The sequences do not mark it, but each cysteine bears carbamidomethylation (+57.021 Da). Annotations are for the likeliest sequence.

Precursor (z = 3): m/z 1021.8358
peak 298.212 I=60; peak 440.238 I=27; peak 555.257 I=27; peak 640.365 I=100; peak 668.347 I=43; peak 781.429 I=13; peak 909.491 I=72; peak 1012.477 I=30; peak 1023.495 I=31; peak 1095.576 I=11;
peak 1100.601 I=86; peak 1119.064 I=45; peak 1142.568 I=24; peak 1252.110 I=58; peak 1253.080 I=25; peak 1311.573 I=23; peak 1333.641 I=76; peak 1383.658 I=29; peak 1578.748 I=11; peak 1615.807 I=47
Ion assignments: 298.212: b3; 440.238: y4; 555.257: y5; 668.347: y6; 781.429: y7; 909.491: y8; 1095.576: y10; 1383.658: y25²⁺
What it could be:
1. IAIVYGYPERGDDGAIYN(deam)SVQLIDAHGR - 25%

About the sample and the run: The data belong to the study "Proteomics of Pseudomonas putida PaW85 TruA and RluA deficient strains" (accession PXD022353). The sample comes from Pseudomonas putida KT2440. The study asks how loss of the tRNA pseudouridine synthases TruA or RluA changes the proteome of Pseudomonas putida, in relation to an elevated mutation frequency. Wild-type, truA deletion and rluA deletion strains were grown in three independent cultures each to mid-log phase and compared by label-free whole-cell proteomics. Sample details: strain: PaW85 (KT2440 isogenic); material: whole cells; genotype: rluA deletion; medium: M9 glucose + casamino acids; time: mid-log phase. Proteins were subjected to digestion with trypsin. For these measurements the instrument was LTQ Orbitrap XL.